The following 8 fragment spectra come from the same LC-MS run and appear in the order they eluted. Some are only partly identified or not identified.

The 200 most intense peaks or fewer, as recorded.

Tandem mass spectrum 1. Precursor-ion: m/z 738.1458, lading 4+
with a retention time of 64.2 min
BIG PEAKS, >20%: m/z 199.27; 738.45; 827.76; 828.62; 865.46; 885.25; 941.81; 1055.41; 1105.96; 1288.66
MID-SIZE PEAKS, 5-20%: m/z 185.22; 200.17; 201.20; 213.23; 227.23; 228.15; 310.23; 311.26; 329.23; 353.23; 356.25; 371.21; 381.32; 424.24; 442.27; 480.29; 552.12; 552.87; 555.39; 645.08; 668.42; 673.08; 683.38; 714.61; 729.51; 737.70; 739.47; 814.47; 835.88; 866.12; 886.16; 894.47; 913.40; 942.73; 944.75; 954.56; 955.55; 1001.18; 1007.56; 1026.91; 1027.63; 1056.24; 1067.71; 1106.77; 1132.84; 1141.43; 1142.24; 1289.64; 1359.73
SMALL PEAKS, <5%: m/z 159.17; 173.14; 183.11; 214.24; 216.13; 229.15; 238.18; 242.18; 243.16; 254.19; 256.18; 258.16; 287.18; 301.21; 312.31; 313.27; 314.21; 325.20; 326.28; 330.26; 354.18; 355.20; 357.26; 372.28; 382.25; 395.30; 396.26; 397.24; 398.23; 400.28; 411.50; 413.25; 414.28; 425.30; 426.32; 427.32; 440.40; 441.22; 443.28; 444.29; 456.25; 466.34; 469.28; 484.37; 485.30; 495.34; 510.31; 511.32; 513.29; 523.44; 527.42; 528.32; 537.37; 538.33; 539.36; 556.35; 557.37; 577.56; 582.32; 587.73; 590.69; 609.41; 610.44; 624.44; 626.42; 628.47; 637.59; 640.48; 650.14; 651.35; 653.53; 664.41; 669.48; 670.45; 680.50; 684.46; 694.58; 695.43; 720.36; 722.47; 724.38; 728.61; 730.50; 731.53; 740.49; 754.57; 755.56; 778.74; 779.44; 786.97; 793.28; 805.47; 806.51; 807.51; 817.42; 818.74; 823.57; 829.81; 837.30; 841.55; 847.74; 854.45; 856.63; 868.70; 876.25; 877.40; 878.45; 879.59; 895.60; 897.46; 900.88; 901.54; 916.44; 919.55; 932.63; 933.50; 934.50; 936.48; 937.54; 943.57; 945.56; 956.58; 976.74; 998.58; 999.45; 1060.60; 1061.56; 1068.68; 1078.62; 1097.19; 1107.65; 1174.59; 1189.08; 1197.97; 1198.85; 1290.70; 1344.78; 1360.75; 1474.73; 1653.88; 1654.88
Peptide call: LLEAQIATGGIIDPEESHR[Deamidated]LPVEVAYK (low, 60%); or none of these (low, 40%)
Identified fragments:
mz,ion
827.76,y14²⁺
941.81,y16²⁺
885.25,y15²⁺
1055.41,y19²⁺
199.27,a2
1288.66,y24-H2O²⁺
865.46,y24³⁺
1105.96,y20²⁺
227.23,b2
1141.43,y21²⁺
1026.91,y18²⁺
954.56,b10
555.39,b5
356.25,b3
668.42,b6
310.23,y2
955.55,b10 isotope
480.29,y4
805.47,y7
669.48,b6 isotope
427.32,b4
609.41,y5
556.35,b5 isotope
806.51,y7 isotope
357.26,b3 isotope
897.46,b9

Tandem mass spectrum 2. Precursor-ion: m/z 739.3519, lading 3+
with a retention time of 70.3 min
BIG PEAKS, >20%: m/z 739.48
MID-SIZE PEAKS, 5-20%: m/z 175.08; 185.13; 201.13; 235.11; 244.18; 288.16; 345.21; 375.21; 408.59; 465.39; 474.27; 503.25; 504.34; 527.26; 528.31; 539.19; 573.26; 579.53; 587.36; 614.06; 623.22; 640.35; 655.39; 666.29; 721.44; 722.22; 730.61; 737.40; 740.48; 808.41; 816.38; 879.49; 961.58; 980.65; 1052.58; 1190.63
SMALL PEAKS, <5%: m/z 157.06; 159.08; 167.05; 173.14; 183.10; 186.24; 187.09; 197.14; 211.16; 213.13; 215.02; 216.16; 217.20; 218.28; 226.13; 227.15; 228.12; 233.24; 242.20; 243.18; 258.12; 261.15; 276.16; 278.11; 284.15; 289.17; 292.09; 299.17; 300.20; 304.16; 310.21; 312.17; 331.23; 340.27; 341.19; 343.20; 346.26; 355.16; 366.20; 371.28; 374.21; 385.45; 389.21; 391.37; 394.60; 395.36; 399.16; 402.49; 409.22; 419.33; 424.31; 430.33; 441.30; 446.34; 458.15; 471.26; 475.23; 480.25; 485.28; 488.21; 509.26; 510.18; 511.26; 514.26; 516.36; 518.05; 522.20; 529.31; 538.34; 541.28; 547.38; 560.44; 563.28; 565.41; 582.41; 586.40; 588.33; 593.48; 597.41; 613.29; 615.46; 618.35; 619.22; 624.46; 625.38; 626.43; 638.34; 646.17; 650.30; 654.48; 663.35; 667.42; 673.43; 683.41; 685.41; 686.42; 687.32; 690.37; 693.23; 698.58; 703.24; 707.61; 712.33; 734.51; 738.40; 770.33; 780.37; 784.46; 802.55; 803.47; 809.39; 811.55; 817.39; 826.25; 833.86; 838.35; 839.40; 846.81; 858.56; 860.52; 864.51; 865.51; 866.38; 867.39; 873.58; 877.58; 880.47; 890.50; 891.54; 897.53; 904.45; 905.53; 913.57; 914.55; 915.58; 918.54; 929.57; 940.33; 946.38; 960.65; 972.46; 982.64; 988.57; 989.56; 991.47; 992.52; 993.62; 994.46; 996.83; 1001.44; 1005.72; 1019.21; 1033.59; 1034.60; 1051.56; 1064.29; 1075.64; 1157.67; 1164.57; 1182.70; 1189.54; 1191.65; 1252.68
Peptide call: NDLQLQVQAEADSLADAEER picked at isotope +1 (medium, 65%); or NDLQLQVQ[Deamidated]AEADSLADAEER (very low, 15%); or none of these (very low, 20%)
Either deamidation, or the instrument picked a heavier isotope.
Identified fragments, assuming the first:
mz,ion
175.08,y1
539.19,y10²⁺
816.38,y15²⁺
803.47,y7
619.22,y5
811.55,b7
471.26,b4
690.37,y6
343.20,b3
663.35,b12²⁺
304.16,y2
712.33,b6
890.50,y8

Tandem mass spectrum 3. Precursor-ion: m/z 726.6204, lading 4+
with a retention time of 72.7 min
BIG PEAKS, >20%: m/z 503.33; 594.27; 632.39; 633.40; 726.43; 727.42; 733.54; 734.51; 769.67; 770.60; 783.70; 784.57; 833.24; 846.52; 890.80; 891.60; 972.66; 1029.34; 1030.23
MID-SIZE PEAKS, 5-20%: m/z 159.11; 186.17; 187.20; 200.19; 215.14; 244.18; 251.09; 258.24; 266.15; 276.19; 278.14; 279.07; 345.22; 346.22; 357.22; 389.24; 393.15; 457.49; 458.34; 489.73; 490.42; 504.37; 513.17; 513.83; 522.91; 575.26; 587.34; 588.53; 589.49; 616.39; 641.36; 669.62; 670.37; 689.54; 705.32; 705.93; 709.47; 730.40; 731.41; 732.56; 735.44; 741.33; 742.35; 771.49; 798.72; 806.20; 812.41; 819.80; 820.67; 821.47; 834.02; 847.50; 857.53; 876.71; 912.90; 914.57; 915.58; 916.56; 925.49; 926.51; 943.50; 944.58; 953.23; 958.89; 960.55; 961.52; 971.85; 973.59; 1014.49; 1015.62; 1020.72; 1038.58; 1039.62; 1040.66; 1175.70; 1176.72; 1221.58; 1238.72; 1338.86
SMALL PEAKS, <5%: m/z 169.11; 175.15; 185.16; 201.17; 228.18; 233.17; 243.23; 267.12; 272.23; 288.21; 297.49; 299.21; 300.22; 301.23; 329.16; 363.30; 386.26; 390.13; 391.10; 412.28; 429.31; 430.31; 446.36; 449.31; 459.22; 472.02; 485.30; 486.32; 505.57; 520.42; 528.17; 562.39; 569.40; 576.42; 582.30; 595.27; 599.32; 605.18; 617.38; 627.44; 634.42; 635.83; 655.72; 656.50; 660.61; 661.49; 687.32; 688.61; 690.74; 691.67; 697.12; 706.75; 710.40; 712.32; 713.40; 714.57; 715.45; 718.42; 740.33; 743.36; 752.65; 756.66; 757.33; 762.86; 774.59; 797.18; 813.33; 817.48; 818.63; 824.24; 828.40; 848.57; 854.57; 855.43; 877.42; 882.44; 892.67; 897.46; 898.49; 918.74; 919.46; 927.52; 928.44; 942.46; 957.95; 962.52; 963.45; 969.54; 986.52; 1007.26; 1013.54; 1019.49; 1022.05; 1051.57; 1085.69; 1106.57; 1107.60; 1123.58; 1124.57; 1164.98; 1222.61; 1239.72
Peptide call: none found

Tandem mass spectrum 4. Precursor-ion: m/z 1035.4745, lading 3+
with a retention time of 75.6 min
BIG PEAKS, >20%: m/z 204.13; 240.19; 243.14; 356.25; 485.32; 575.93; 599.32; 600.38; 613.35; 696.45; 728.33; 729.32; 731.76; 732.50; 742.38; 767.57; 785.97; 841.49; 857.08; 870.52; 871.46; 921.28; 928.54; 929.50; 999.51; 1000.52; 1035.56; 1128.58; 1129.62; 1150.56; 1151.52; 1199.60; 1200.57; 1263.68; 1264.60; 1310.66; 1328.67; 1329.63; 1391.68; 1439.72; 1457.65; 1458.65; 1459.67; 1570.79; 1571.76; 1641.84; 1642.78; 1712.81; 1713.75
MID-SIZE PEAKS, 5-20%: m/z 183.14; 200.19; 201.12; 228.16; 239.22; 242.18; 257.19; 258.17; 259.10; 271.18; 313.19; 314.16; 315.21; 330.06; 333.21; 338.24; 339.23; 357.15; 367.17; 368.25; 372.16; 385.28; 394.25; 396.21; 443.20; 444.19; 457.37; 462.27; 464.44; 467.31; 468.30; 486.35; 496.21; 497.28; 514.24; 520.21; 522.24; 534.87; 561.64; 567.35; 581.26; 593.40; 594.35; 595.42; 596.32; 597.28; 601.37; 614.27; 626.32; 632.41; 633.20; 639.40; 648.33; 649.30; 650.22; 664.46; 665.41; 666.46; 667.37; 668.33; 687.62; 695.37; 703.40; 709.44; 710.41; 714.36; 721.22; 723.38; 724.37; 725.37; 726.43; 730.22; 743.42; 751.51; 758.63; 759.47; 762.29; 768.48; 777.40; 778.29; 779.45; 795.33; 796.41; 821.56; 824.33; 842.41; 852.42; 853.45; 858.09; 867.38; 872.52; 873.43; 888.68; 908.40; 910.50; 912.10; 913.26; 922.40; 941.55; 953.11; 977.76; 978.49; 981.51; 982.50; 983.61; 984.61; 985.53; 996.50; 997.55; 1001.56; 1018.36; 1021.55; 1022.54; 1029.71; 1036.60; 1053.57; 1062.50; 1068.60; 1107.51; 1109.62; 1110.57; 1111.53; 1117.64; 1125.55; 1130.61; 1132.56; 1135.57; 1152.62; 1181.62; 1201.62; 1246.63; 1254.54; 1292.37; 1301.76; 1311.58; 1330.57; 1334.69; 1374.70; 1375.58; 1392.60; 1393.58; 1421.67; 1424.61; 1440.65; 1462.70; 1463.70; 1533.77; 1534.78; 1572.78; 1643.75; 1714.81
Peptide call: not identified

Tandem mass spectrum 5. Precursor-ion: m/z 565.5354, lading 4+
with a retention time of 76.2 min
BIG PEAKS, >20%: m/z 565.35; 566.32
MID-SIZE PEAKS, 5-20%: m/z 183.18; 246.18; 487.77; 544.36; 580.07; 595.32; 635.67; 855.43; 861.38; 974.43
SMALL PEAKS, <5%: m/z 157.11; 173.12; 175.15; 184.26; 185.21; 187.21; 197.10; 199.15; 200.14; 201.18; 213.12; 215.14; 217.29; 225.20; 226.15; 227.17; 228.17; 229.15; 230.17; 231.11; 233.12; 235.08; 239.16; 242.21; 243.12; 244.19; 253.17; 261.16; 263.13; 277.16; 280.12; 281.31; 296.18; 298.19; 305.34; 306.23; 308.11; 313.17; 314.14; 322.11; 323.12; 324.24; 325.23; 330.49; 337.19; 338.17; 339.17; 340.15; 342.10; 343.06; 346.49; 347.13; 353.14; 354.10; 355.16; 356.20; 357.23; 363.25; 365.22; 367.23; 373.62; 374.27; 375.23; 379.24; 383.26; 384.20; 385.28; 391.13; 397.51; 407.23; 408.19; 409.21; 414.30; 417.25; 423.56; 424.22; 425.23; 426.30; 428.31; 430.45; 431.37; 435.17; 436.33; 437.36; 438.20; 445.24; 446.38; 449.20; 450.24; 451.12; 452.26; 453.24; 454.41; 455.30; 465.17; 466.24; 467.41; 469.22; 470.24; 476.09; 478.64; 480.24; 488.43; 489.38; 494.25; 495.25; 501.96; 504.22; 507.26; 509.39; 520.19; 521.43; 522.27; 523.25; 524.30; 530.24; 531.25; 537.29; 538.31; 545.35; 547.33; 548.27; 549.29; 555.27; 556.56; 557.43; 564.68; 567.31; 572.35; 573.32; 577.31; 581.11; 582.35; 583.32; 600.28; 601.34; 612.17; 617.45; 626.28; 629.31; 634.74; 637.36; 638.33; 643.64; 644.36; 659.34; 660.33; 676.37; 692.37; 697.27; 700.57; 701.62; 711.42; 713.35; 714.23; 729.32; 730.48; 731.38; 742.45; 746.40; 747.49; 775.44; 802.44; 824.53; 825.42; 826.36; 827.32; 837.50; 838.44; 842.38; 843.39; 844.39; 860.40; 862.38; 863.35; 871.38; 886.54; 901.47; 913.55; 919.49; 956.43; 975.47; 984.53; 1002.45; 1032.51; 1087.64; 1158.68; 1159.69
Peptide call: QN[Deamidated]KDLMELQALIDSHFEAR (low, 60%); or Q[Deamidated]NKDLMELQALIDSHFEAR (very low, 25%); or QNKDLMELQALIDSHFEAR picked at isotope +1 (very low, 5%)
Identified fragments, assuming the first:
mz,ion
861.38,y7
580.07,y10²⁺ or b15³⁺
544.36,y9²⁺
974.43,y8
246.18,y2
522.27,y4
746.40,y6
862.38,y7 isotope
842.38,b7-H2O
469.22,b4-H2O
975.47,y8 isotope
860.40,b7
713.35,b6-H2O
659.34,y5
600.28,b5
175.15,y1
523.25,y4 isotope
375.23,y3
1087.64,y9
714.23,b6-H2O isotope
660.33,y5 isotope
1158.68,y10
731.38,b6
601.34,b5 isotope
470.24,b4-H2O isotope

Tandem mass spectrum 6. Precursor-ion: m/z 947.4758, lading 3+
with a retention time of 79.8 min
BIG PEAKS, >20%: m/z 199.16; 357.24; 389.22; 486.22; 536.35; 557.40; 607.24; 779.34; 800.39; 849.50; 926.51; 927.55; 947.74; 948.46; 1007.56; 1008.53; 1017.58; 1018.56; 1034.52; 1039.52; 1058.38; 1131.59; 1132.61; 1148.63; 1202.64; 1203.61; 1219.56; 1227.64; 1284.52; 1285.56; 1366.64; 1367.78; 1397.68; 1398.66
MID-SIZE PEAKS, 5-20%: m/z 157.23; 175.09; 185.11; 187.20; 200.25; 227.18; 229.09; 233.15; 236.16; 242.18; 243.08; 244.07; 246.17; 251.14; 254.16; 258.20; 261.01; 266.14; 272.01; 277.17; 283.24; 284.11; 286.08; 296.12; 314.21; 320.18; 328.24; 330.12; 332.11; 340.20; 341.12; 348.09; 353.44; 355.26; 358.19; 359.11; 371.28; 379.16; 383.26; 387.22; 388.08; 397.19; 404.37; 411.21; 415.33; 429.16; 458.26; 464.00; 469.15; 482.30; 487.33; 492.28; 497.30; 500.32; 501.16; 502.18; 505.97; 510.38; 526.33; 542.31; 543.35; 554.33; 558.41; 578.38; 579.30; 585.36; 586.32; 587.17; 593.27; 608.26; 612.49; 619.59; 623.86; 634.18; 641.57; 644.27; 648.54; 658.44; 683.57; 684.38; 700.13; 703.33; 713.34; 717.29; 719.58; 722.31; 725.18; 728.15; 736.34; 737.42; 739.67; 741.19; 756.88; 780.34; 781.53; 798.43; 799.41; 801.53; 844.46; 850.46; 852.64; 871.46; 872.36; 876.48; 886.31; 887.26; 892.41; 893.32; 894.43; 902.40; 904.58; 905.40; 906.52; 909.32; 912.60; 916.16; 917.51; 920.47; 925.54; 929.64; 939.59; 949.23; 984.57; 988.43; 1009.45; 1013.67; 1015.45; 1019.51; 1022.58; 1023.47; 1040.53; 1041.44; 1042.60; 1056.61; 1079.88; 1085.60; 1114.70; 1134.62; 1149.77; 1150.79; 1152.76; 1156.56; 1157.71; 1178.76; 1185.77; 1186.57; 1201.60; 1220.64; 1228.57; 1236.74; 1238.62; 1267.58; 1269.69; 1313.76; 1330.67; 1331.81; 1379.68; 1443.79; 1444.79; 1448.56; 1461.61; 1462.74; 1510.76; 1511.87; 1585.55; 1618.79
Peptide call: DQS[Formyl]PGKGTLEDQIIQANPALEAFGNAK (low, 50%); or [Formyl]-DQSPGKGTLEDQIIQANPALEAFGNAK (very low, 25%); or none of these (very low, 25%)
Same sequence; the site is what is uncertain.
Identified fragments, assuming the first:
mz,ion
1017.58,y10
1202.64,y12
1018.56,y10 isotope
1284.52,b12
1203.61,y12 isotope
1131.59,y11
1285.56,b12 isotope
779.34,y15²⁺
607.24,y6
536.35,y5
1398.66,b13 isotope
1397.68,b13
849.50,y8
389.22,y4
1132.61,y11 isotope
244.07,b2
359.11,b3
1156.56,b11
1510.76,b14
1041.44,b10
736.34,y7
1023.47,b10-H2O
1444.79,y14 isotope
1042.60,b10 isotope
1443.79,y14
341.12,b3-H2O
912.60,b17²⁺ or b9
1330.67,y13
332.11,y3
920.47,y9
1511.87,b14 isotope
314.21,y3-H2O
608.26,y6 isotope
1157.71,b11 isotope
737.42,y7 isotope
850.46,y8 isotope
1267.58,b12-NH3

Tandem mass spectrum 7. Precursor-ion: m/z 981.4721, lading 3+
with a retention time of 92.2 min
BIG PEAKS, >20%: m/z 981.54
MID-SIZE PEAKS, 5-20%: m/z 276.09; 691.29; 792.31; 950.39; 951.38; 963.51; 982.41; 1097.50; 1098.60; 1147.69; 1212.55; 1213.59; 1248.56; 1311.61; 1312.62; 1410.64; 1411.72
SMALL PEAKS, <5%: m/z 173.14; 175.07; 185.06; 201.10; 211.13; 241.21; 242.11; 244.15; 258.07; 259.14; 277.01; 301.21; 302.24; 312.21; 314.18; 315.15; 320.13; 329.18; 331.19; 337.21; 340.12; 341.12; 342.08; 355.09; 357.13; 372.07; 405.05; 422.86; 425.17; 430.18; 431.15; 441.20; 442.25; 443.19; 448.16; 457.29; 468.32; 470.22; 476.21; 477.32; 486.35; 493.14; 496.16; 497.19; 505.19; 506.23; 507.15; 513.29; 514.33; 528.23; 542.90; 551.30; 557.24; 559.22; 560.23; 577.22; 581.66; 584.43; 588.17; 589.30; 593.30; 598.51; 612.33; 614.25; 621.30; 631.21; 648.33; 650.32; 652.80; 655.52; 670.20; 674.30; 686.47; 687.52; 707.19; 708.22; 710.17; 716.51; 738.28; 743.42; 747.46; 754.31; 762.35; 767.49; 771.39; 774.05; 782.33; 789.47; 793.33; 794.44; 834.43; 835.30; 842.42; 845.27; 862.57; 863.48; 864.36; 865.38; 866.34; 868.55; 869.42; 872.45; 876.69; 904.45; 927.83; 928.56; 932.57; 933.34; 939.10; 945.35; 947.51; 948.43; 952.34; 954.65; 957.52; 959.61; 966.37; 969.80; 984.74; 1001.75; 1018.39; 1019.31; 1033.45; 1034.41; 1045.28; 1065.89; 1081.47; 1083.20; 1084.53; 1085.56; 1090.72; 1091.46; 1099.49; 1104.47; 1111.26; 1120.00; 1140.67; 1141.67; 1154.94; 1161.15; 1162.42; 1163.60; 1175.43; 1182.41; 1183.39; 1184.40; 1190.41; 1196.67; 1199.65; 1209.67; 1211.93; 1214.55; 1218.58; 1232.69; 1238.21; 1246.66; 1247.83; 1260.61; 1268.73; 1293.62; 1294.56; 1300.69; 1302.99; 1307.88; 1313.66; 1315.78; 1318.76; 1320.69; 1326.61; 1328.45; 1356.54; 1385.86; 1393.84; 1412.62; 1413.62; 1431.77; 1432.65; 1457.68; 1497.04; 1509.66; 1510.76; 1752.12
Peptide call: TAFQEALDAAGDKLVVVDFSATWCGPCK (high, 98%)
Identified fragments:
mz,ion
1248.56,y24²⁺
1183.39,y23²⁺
320.13,b3
173.14,b2
329.18,y3-H2O
448.16,b4
507.15,y5
577.22,b5
1091.46,y21²⁺
1431.77,b14
716.51,b14²⁺
1385.86,y26²⁺
1190.41,b12
1018.39,b10
947.51,b9
559.22,b5-H2O
743.42,b7-H2O
1218.58,b23²⁺
1318.76,b13
648.33,b6

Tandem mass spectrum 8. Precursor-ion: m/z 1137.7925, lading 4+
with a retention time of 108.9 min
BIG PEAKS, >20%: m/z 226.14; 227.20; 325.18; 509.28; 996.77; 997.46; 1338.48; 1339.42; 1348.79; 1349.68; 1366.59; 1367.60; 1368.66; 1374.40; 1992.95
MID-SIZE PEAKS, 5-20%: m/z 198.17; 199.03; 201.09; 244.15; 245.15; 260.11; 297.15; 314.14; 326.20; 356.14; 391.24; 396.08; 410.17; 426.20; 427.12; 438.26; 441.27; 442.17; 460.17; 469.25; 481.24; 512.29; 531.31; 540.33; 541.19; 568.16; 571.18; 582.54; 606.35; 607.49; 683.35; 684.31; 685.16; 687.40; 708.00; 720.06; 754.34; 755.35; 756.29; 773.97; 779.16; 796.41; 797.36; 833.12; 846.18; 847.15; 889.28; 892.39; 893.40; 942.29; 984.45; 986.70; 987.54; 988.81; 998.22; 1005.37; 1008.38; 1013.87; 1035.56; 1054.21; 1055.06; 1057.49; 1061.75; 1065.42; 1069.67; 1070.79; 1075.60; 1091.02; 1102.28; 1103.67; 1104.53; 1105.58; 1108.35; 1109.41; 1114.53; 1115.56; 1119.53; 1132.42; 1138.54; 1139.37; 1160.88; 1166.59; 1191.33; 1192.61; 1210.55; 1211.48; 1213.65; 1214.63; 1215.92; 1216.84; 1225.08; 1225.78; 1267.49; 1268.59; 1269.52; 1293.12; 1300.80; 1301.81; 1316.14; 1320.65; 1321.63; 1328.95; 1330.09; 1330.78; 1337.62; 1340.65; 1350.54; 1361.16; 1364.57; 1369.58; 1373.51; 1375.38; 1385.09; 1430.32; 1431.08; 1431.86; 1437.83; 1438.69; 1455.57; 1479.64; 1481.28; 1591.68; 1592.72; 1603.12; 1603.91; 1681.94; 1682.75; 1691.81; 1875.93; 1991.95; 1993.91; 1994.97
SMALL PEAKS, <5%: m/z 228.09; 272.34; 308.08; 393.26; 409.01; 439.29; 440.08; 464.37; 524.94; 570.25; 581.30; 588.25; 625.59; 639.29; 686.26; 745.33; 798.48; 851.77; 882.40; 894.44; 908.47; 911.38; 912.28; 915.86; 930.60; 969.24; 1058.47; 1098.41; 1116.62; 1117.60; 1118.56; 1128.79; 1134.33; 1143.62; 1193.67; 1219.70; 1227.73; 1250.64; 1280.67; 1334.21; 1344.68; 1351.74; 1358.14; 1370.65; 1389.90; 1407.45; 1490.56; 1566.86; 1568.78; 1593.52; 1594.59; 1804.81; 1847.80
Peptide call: EAMQQADDWLGVPQVIAPEEIVDPNVDEHSVMTYLSQFPK + a sodium ion in place of a proton (+21.982 Da) (site open) (fairly high, 90%)
Identified fragments:
mz,ion
1338.48,a12
1366.59,b12
1367.60,b12 isotope
226.14,y2-H2O
996.77,y17²⁺
244.15,y2
1373.51,y24²⁺
1114.53,y9
1103.67,y19²⁺
1337.62,y23²⁺
1225.08,y21²⁺
1213.65,y10
1267.49,b11
1054.21,y18²⁺
1991.95,y17
796.41,b7 or b14²⁺
1300.80,y11
1268.59,b11 isotope
260.11,y4²⁺
391.24,y3
201.09,b2
1301.81,y11 isotope
1479.64,y26²⁺
1385.09,b25²⁺
1681.94,y14
986.70,y26³⁺ or b18²⁺
1210.55,b10
606.35,y5
1214.63,y10 isotope
1211.48,b10 isotope
1437.83,y12
314.14,b3-H2O
1682.75,y14 isotope
460.17,b4
882.40,y7
570.25,b5-H2O
911.38,b8
1566.86,y13

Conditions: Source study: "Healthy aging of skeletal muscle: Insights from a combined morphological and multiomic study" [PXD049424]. The sample was sourced from Homo sapiens. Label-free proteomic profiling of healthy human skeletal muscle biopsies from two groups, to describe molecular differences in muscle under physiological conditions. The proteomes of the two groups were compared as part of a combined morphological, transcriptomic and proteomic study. Sample conditions: material: skeletal muscle biopsy; clinical group: healthy (no neuromuscular disorder); extract: whole tissue protein lysate, tryptic digest. enzyme=trypsin. Acquisition: HCD on Orbitrap Fusion Lumos. Fragment m/z values are accurate only to about 0.5.